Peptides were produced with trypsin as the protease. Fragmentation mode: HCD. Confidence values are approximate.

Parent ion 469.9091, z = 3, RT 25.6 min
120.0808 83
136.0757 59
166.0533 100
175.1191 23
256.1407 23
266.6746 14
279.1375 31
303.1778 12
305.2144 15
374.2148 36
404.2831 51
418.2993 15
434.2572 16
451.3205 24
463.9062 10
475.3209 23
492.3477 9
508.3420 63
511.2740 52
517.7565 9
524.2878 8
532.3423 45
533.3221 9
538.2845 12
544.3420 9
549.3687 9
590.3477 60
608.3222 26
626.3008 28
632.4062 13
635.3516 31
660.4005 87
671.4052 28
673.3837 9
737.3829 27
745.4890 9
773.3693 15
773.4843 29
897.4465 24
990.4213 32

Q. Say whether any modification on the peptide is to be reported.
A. Yes, it is modified: a TMTpro tag on the N-terminus and carbamidomethylation on C3.

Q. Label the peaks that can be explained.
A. 120.0808 (F immonium), 175.1191 (y1), 256.1407 (y4²⁺), 303.1778 (y2), 305.2144 (intact tag), 374.2148 (y3), 418.2993 (b1), 463.9062 (p-H2O³⁺), 475.3209 (b2), 511.2740 (y4), 517.7565 (b6²⁺), 626.3008 (y5), 635.3516 (b3), 773.3693 (y6), 897.4465 (b5), 990.4213 (y8)

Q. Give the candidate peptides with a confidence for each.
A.
- [TMTpro]-LGC[Carbamidomethyl]FDHAQR	99%

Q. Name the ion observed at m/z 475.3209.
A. The m/z 475.3209 peak is b2, meaning the first 2 residues (LG), charge 1+.

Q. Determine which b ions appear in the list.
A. b1, b2, b3, b5 and b6.